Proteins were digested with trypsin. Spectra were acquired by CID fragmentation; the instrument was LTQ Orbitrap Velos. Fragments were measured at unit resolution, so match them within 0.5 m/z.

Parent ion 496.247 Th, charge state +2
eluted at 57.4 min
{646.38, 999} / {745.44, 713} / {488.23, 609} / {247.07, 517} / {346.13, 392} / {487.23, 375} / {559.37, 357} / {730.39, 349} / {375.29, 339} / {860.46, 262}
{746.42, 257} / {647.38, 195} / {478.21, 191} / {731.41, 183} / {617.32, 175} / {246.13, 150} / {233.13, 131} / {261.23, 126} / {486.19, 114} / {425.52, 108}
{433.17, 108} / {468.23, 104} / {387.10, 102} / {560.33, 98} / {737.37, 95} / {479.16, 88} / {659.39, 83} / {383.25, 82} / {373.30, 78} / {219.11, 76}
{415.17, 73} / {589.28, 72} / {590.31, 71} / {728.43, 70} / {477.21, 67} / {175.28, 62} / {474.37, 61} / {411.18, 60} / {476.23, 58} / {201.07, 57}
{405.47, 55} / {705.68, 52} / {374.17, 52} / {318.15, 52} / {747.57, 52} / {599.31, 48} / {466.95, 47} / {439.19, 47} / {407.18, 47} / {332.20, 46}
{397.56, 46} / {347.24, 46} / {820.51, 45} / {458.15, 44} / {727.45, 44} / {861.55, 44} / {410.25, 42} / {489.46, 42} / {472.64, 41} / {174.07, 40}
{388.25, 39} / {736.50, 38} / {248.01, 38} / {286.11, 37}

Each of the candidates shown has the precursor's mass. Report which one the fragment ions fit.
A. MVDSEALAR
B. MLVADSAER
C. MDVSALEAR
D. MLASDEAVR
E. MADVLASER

The answer is MDVSALEAR, option C. Tally of matched b and y ions: 8 for A, 7 for B, 13 for C, 7 for D and 3 for E.

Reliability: firm
Assignments: 175.28: y1 | 219.11: a2 | 246.13: y2 | 247.07: b2 | 318.15: a3 | 346.13: b3 | 373.30: y7²⁺ | 375.29: y3 | 415.17: b4-H2O | 433.17: b4 | 476.23: a5 | 486.19: b5-H2O | 487.23: p-H2O²⁺ | 488.23: y4 | 559.37: y5 | 560.33: y5 iso1 | 589.28: a6 | 599.31: b6-H2O | 617.32: b6 | 646.38: y6 | 647.38: y6 iso1 | 727.45: y7-H2O | 745.44: y7 | 860.46: y8 | 861.55: y8 iso1